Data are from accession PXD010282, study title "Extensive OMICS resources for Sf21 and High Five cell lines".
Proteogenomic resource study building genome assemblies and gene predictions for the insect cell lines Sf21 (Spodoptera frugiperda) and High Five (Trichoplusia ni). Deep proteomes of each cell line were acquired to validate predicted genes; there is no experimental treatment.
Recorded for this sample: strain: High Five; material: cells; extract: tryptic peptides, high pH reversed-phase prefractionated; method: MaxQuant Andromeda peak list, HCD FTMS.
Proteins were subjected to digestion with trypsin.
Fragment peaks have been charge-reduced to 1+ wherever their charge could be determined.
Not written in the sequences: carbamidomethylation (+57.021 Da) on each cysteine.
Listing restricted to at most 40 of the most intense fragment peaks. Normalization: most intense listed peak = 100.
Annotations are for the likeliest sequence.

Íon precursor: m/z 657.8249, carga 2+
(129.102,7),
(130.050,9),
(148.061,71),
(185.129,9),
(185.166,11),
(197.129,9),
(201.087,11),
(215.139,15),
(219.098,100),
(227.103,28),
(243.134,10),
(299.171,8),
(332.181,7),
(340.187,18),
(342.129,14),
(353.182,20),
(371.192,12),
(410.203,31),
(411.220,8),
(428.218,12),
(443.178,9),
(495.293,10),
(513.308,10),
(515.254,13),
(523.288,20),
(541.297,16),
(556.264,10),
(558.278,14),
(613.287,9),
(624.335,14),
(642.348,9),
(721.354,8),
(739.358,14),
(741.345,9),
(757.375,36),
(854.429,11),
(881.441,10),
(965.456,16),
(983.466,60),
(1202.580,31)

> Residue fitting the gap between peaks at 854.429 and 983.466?
Gap of 129.037 observed, consistent with residue mass 129.043 for glutamate (E).

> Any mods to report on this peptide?
The answer is no.

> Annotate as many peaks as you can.
| m/z | ion |
|---|---|
| 148.061 | y(1) |
| 219.098 | y(2) |
| 332.181 | y(3) |
| 558.278 | y(5) |
| 243.134 | b(2) |
| 371.192 | b(3) |
| 428.218 | b(4) |
| 541.297 | b(5) |
| 642.348 | b(6) |
| 757.375 | b(7) |
| 854.429 | b(8) |
| 983.466 | b(9) |
| 130.050 | y(1)-H2O |
| 201.087 | y(2)-H2O |
| 353.182 | b(3)-H2O |
| 410.203 | b(4)-H2O |
| 523.288 | b(5)-H2O |
| 624.335 | b(6)-H2O |
| 739.358 | b(7)-H2O |
| 965.456 | b(9)-H2O |
| 215.139 | a(2) |
| 513.308 | a(5) |
| 185.129 | int. IA |
| 227.103 | int. PE |
| 299.171 | int. LQG |
| 340.187 | int. PEI |
| 342.129 | int. DPE |
| 443.178 | int. TDPE |

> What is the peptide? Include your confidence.
ELQGLTDPEIAE - 99%